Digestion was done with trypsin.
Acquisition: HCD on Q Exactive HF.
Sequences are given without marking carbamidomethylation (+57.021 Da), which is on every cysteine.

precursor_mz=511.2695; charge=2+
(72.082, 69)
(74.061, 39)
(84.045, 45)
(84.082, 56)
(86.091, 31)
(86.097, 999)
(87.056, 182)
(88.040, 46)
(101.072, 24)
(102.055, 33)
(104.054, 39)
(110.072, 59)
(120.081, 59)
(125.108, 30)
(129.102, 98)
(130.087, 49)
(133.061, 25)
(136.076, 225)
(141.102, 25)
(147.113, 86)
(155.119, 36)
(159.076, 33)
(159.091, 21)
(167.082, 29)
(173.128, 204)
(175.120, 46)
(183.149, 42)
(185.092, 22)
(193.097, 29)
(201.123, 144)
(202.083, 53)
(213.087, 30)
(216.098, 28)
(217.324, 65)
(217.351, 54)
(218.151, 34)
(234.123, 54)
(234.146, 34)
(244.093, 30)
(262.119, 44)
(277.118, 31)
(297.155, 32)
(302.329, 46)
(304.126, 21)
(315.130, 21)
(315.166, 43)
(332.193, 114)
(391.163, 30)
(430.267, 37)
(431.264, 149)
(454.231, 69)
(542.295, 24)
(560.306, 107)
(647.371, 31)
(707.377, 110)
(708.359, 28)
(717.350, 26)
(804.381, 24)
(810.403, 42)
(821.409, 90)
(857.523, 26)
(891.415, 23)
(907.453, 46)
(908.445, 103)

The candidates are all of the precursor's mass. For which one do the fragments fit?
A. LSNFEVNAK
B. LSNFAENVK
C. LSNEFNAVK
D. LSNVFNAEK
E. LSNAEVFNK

It is A, LSNFEVNAK. b and y ions that find a matching peak: 11 for A, 7 for B, 7 for C, 6 for D and 6 for E.

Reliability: 0.99
Fragment ions: 72.082 is imm(V) | 84.045 is imm(E-H2O) | 84.082 is imm(K-NH3) | 86.097 is imm(L/I) | 87.056 is imm(N) | 102.055 is imm(E) | 120.081 is imm(F) | 129.102 is y1-H2O | 130.087 is y1-NH3 | 147.113 is y1 | 173.128 is a2 | 201.123 is b2 | 202.083 is SN internal | 218.151 is y2 | 234.123 is NF-CO internal | 262.119 is NF internal | 277.118 is FE internal | 297.155 is b3-H2O | 315.166 is b3 | 332.193 is y3 | 391.163 is NFE internal | 431.264 is y4 | 542.295 is y5-H2O | 560.306 is y5 | 707.377 is y6 | 804.381 is b7 | 821.409 is y7 | 891.415 is y8-NH3 | 908.445 is y8